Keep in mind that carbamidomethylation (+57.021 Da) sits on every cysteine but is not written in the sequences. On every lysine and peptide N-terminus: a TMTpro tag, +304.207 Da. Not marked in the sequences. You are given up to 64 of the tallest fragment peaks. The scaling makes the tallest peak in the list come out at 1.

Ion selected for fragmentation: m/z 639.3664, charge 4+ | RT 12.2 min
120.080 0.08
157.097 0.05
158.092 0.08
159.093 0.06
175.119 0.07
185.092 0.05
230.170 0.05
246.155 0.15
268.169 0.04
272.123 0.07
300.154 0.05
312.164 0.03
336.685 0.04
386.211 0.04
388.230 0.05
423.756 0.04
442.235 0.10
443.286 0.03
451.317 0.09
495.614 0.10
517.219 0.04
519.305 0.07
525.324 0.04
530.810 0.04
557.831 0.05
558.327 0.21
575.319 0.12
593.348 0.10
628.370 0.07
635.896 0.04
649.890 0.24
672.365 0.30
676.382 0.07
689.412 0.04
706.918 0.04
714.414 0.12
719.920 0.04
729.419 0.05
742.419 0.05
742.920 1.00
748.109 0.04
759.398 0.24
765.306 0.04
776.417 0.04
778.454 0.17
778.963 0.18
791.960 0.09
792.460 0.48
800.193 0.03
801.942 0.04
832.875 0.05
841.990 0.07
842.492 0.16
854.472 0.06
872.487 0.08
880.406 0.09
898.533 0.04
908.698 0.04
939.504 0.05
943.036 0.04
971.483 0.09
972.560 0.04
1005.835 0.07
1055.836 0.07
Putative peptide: LLSRPQDALEGVVLSPSLEAR
Match confidence: very high, 99%
Modified residues: only the fixed ones
Molecular formula: C106[13C]7H193N29[15N]2O35
Intensity explained: 56%
Backbone bonds with an ion: 12 of 20
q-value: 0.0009
Source protein: ATPase family AAA domain-containing protein 3A (ATAD3A, Q9NVI7)
Residues: 307-327
Neutral mass: 2553.436 Da
Interpreted peaks: 157.097 -> int GV, 158.092 -> y1-NH3, 175.119 -> y1, 185.092 -> int SP, 246.155 -> y2, 272.123 -> int SPS, 300.154 -> int DAL, 336.685 -> y6++, 557.831 -> b7++, 575.319 -> y5, 593.348 -> b8++, 649.890 -> b9++, 672.365 -> y6, 676.382 -> y13-H2O++, 714.414 -> b10++, 742.920 -> b11++, 759.398 -> y7, 792.460 -> b12++, 841.990 -> b13++, 854.472 -> y8-H2O, 872.487 -> y8, 898.533 -> b14++

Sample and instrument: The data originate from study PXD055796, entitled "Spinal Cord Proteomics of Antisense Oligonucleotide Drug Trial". Source species: Homo sapiens. Recorded for this sample: run type: fraction series; material: spinal cord tissue; extract: high-pH reversed-phase peptide fraction; fraction: 05. Digestion was done with trypsin. Data were collected with HCD fragmentation on Orbitrap Astral.